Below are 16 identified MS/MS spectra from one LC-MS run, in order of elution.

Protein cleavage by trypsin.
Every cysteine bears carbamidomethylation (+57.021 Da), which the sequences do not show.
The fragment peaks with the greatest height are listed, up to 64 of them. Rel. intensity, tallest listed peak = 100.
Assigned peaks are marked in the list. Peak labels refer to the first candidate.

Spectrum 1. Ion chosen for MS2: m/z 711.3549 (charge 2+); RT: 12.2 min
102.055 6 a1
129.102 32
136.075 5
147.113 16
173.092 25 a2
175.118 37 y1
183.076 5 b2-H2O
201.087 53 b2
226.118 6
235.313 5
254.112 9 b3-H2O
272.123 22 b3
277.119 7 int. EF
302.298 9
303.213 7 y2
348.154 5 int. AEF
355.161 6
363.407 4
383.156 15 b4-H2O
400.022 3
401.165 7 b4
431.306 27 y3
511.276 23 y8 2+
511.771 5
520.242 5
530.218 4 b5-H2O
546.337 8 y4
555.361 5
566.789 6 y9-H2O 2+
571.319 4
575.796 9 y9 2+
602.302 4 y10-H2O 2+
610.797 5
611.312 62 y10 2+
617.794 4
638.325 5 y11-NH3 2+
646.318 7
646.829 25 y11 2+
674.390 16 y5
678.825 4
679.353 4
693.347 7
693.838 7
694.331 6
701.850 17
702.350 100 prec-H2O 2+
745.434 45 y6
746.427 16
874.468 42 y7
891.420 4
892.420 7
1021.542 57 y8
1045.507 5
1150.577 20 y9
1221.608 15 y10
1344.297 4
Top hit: EAAEFEAQDKKR, probability 0.99
Formula: C60H96N18O22 | Precursor error: +0.4 ppm | Order not shown by the fragments: none

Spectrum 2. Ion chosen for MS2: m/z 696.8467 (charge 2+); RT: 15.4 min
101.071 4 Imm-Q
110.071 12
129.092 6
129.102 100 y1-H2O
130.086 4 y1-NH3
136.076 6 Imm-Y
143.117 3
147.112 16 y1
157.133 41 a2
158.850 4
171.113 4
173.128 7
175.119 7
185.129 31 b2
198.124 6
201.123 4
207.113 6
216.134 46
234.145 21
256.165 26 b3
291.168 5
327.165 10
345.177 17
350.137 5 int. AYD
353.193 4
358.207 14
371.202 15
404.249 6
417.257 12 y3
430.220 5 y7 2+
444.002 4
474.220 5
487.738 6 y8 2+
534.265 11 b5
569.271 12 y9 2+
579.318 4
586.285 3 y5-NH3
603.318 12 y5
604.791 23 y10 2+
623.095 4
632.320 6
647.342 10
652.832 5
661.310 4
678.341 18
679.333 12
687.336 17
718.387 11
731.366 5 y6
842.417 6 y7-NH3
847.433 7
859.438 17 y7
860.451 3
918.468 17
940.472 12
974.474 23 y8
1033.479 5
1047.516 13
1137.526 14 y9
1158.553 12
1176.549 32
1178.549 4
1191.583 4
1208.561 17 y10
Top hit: AIAYDQQADRNK, probability 0.99
Formula: C58H93N19O21 | Precursor error: -0.4 ppm | Order not shown by the fragments: A1-I2, A8-D9, R10-N11

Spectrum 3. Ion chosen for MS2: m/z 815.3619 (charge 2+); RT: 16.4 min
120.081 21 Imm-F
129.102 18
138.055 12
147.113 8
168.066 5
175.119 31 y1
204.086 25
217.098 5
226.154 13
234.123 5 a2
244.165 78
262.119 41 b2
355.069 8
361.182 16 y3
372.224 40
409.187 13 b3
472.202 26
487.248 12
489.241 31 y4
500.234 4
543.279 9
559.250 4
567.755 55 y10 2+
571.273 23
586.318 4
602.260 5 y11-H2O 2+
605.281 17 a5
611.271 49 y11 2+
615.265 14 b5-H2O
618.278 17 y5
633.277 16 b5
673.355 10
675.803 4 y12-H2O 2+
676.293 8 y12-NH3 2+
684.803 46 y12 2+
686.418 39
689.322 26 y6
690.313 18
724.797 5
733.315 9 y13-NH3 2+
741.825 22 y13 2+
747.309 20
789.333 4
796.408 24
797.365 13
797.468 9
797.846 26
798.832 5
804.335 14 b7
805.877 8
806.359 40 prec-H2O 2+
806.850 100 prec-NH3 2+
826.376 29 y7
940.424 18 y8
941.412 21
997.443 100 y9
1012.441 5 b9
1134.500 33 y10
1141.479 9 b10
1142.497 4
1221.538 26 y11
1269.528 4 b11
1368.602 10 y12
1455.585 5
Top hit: FNFSHGNHAEQGER, probability 0.99
Formula: C69H96N24O23 | Precursor error: +0.8 ppm | Order not shown by the fragments: G12-E13

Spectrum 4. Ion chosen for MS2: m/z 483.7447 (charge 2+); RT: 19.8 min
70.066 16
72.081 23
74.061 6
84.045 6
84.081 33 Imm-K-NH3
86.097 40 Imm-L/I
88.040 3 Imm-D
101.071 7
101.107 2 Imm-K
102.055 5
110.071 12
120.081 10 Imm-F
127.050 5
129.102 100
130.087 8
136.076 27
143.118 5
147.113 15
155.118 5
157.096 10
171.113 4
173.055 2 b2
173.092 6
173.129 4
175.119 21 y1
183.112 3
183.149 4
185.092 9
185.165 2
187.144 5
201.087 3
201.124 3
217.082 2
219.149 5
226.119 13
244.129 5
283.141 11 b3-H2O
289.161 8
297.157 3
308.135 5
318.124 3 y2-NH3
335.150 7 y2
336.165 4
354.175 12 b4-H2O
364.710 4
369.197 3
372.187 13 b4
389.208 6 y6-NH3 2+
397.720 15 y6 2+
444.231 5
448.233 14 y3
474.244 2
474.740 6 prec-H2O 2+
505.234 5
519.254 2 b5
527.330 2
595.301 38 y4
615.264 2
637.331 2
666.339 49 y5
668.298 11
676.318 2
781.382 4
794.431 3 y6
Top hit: GDKAFLCR, probability 0.99
Formula: C41H67N13O12S | Precursor error: -0.5 ppm | Order not shown by the fragments: G1-D2

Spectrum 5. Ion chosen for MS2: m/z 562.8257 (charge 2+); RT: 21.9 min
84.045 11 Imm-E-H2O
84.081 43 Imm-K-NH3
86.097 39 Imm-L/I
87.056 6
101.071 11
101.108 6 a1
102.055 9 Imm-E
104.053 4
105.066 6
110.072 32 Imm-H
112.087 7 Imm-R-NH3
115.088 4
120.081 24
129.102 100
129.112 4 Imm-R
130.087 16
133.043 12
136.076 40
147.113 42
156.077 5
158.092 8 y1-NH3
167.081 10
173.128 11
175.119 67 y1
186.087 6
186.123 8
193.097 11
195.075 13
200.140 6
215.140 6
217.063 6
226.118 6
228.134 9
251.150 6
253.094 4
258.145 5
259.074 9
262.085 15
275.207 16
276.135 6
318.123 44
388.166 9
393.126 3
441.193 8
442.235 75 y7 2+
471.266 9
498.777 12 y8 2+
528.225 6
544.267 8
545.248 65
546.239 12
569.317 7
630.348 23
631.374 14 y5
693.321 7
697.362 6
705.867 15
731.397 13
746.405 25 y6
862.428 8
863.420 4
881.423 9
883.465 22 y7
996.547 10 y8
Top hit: KLHDLELTR, probability 0.98
Formula: C49H85N15O15 | Precursor error: +1.7 ppm | Order not shown by the fragments: L5-T8
Looks chimeric with: M[Oxidation]NMTPSEAVK [z=2] - y1 147.113, b2 262.085, b3 393.126, y6 630.348, y7 731.397, y8 862.428

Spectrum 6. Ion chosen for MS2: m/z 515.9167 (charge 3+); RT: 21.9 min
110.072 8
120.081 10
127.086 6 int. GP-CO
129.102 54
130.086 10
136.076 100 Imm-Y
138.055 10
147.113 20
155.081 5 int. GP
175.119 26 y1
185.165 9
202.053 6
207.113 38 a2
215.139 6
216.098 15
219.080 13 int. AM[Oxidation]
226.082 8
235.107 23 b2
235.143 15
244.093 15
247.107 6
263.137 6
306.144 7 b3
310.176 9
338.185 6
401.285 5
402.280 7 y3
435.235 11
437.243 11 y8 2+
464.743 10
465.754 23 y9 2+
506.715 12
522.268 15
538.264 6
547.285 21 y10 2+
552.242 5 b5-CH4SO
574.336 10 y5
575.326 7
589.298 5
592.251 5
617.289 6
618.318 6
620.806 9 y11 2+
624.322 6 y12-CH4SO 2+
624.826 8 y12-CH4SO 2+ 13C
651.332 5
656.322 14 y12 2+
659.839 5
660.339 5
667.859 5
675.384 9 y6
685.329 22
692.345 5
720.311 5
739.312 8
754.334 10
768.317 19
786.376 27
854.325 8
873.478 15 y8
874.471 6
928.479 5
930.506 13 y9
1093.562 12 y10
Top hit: YAAM[Oxidation]YGPTTGDKVR, probability 0.99
Formula: C67H104N18O22S | Precursor error: -0.7 ppm | Order not shown by the fragments: Y1-A2, P7-T8, G10-D11, K12-V13

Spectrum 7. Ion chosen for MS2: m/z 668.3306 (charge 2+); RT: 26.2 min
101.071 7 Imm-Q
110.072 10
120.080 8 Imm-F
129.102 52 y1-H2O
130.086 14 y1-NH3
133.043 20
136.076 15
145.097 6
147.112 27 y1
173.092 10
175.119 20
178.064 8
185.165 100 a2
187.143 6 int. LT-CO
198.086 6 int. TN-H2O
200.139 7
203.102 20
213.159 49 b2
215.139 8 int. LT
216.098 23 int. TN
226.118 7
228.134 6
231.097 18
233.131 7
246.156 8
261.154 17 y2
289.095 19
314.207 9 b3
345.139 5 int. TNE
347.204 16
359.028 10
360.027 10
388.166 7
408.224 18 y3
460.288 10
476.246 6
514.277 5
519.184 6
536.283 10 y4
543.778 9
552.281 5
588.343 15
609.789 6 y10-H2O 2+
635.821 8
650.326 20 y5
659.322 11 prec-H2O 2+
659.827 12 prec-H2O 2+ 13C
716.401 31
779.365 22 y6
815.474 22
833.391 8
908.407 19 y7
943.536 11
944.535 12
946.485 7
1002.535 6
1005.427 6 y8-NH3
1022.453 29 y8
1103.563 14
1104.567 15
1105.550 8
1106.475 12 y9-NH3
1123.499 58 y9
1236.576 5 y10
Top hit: VLTNEENQFNK, probability 0.99
Formula: C57H90N16O21 | Precursor error: +0.0 ppm | Order not shown by the fragments: none

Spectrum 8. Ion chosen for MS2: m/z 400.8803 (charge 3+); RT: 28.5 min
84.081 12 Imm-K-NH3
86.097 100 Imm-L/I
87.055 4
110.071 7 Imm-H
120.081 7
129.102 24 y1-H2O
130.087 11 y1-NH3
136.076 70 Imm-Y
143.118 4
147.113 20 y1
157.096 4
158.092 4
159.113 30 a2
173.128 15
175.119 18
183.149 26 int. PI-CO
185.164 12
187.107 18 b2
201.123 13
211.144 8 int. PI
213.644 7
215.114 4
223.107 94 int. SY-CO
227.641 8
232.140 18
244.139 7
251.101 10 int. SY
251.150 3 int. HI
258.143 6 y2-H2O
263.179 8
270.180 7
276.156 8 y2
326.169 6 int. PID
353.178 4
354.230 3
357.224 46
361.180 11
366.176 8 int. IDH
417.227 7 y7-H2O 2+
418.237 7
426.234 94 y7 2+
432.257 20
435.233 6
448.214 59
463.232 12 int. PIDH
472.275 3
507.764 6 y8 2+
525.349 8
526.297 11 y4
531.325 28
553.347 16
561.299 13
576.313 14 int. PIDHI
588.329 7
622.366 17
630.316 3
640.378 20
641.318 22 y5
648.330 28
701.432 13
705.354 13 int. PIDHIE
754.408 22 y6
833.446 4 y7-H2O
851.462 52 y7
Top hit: VSYPIDHIEK, probability 0.99
Formula: C55H85N13O17 | Precursor error: +0.4 ppm | Order not shown by the fragments: V1-S2, H7-I8
Looks chimeric with: SRLPVSLSEGR [z=3] - y1 175.119, y2 232.140, b2 244.139, b3 357.224, y3 361.180, y4 448.214, b5 553.347, y5 561.299, b6 640.378, y6 648.330

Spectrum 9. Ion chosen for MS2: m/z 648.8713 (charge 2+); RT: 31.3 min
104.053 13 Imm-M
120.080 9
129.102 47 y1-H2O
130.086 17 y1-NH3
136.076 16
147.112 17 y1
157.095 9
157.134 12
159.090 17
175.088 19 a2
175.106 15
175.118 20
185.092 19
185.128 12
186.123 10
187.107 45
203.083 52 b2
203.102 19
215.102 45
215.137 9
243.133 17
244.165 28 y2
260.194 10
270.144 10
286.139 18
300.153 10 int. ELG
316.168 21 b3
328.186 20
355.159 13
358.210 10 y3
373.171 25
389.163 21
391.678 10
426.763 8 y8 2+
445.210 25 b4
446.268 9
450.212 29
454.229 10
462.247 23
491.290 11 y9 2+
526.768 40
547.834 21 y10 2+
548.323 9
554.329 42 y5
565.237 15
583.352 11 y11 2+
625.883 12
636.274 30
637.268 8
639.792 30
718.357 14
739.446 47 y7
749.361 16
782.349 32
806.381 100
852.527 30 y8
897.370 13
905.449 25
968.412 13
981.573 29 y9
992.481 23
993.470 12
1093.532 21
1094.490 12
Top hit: MAIELGKPVNPK, probability 0.99
Formula: C58H101N15O16S | Precursor error: +0.7 ppm | Order not shown by the fragments: G6-K7, P8-V9

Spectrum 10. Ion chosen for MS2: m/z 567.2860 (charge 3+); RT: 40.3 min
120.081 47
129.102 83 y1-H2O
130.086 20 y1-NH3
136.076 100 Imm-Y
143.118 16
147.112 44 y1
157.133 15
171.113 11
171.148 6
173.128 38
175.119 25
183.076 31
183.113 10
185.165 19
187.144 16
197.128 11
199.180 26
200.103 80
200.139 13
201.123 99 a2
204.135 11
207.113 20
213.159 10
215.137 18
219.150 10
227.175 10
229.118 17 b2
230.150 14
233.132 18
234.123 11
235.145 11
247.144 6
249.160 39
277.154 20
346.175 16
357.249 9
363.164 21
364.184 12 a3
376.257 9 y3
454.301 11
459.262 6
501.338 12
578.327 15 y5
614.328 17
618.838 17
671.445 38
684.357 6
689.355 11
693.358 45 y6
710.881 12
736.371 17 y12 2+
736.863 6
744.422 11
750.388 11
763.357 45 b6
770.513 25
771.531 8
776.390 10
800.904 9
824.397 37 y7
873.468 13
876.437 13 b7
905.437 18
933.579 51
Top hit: DLYKNEIMDAMTKK, probability 0.99
Formula: C73H122N18O24S2 | Precursor error: +2.4 ppm | Order not shown by the fragments: D1-L2, Y3-E6, A10-M11, T12-K13

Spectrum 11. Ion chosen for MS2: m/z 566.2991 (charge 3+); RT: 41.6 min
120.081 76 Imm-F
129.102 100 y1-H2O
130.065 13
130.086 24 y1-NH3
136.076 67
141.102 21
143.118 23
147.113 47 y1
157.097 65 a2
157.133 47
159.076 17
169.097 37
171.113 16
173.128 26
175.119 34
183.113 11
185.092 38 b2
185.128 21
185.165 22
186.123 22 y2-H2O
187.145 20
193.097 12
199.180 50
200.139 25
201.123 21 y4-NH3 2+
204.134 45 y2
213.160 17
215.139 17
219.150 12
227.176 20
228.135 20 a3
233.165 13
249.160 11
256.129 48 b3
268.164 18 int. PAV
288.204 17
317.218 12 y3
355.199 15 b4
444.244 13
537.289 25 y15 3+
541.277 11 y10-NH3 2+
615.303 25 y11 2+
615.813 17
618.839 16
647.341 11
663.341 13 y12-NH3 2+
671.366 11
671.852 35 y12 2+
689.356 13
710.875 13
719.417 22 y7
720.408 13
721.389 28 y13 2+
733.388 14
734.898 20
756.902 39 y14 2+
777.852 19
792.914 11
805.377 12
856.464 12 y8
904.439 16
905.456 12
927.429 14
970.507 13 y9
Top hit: SPAVLMQNHGPFTIGK, probability 0.99
Formula: C76H121N21O21S | Precursor error: -0.7 ppm | Order not shown by the fragments: M6-Q7, G10-T13

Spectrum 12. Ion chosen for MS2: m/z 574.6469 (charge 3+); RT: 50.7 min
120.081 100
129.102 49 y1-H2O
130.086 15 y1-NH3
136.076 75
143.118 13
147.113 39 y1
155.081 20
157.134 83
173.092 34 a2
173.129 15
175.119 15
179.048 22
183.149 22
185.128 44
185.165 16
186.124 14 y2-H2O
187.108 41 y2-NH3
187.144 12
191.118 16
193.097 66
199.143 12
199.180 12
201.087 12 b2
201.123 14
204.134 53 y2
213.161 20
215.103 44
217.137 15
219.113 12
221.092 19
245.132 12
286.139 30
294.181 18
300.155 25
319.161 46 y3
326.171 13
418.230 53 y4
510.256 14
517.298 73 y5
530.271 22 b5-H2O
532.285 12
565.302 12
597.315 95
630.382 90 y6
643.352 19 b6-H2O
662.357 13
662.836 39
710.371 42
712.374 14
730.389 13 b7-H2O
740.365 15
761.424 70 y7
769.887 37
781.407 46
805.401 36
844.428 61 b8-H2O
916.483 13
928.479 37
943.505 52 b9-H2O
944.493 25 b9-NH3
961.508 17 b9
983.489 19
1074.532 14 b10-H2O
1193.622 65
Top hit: EAPLHISNVMLVVDGK, probability 0.99
Formula: C76H128N20O23S | Precursor error: +0.4 ppm | Order not shown by the fragments: E1-A2, P3-V9

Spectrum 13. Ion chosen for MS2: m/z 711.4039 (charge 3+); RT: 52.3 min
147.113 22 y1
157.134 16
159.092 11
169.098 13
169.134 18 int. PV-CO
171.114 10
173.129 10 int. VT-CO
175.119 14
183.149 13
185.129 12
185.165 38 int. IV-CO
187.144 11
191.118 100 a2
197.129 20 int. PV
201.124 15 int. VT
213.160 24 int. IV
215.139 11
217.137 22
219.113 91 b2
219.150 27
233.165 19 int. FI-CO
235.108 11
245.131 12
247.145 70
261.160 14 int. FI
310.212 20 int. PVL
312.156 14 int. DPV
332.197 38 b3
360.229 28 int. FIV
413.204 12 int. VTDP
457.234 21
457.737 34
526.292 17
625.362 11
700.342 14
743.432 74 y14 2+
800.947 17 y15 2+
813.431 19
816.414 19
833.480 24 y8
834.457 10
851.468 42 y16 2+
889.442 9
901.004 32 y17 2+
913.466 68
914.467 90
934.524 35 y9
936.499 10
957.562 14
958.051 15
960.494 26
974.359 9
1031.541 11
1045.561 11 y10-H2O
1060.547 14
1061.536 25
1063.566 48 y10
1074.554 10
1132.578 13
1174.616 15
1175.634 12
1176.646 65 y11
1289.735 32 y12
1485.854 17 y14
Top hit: AFIVTDPVLLETGTAEKVTK, probability 0.90
Formula: C97H162N22O31 | Precursor error: +5.7 ppm | Order not shown by the fragments: A1-F2, P7-V8, G13-T19

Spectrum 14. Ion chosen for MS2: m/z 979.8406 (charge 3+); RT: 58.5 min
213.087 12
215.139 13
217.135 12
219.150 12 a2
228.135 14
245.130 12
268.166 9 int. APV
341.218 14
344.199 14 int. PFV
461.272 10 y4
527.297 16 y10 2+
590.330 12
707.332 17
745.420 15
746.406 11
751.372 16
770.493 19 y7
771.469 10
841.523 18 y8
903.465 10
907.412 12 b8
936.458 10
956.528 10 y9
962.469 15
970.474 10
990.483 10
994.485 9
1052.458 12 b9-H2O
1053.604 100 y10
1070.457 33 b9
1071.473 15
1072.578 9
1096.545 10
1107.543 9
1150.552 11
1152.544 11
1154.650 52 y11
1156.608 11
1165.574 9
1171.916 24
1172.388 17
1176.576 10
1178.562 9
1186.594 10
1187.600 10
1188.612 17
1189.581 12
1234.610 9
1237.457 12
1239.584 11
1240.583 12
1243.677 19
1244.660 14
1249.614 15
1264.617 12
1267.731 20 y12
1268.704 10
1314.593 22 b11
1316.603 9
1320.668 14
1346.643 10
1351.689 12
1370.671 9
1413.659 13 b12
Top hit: VFSDWSNAYPFVVSAITPDAPVITNVK, probability 0.90
Formula: C138H205N31O40 | Precursor error: +1.3 ppm | Order not shown by the fragments: V1-A8, P10-F11, V13-A15, P21-I23, T24-K27

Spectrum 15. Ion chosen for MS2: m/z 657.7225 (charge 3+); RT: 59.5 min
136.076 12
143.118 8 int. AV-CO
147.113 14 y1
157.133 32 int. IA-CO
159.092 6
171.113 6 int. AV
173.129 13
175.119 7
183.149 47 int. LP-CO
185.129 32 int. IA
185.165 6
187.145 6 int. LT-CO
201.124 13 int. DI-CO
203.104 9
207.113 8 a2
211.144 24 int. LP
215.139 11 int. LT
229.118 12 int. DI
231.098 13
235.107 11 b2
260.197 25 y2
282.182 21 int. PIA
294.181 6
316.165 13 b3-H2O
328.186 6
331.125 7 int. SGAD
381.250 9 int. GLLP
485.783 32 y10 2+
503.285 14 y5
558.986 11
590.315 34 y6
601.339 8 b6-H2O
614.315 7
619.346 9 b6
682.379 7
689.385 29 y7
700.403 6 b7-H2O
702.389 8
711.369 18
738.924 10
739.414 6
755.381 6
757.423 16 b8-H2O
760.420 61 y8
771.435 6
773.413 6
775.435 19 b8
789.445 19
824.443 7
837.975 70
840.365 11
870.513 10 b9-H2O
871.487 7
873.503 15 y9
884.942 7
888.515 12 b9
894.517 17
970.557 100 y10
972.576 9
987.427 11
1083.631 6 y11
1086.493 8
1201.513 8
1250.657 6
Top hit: FSVLTAVGLLPIAVSGADIK, probability 0.99
Formula: C92H155N21O26 | Precursor error: +0.2 ppm | Order not shown by the fragments: F1-S2, V3-A6, V7-G8, G16-D18

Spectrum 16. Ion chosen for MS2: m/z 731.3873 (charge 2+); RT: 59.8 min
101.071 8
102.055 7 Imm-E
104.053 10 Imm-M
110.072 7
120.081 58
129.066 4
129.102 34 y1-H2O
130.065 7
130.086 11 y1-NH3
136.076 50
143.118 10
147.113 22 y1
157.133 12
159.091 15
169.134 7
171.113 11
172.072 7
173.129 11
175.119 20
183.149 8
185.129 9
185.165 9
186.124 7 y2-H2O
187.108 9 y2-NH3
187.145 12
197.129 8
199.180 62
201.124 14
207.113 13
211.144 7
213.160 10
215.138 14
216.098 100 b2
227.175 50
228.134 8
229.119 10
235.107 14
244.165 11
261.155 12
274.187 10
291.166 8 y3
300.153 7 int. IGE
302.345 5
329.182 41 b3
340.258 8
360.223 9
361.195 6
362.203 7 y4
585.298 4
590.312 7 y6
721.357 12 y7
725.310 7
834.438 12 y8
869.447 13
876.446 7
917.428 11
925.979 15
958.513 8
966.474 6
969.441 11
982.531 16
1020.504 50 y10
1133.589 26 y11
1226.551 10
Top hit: TNIIGELMDLASGK, probability 0.99
Formula: C62H108N16O22S | Precursor error: +3.8 ppm | Order not shown by the fragments: T1-N2, G5-E6, D9-L10, S12-G13